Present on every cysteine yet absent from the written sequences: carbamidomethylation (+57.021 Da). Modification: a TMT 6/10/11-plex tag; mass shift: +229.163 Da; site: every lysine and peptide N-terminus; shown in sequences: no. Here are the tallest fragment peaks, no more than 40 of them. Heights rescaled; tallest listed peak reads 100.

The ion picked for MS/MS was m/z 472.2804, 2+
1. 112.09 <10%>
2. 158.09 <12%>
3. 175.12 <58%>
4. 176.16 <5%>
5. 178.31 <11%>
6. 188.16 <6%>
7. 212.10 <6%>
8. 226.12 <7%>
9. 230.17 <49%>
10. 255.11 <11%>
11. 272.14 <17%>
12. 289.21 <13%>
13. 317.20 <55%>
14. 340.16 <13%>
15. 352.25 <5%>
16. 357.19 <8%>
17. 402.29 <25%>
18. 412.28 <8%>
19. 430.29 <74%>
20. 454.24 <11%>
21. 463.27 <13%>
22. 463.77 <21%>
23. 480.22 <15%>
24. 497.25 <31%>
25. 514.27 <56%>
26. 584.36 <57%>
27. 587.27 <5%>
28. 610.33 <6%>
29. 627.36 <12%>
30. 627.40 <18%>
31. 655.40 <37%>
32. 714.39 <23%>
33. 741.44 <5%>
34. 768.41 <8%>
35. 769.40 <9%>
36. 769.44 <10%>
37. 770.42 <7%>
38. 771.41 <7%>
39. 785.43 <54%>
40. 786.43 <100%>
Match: SLPGANR
Probability: 99%
Modified residues: only the fixed ones
Monoisotopic mass: 942.5450 Da
Intensity explained: 68%
Cleavages seen: 5 of 6
Peak annotations:
175.12: y1
514.27: y5
627.36: y6
317.20: b1
430.29: b2
584.36: b4
655.40: b5
769.44: b6
158.09: y1-NH3
272.14: y2-NH3
497.25: y5-NH3
610.33: y6-NH3
412.28: b2-H2O
289.21: a1
402.29: a2
627.40: a5
741.44: a6
463.27: precursor-H2O 2+
463.77: precursor-NH3 2+
226.12: int PGA
340.16: int PGAN
112.09: immonium R-NH3
230.17: intact tag

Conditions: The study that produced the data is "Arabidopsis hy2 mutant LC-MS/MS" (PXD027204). The biological source of the sample is Arabidopsis thaliana. Protein cleavage by trypsin. MS2 spectra: HCD, acquired on Orbitrap Fusion Lumos.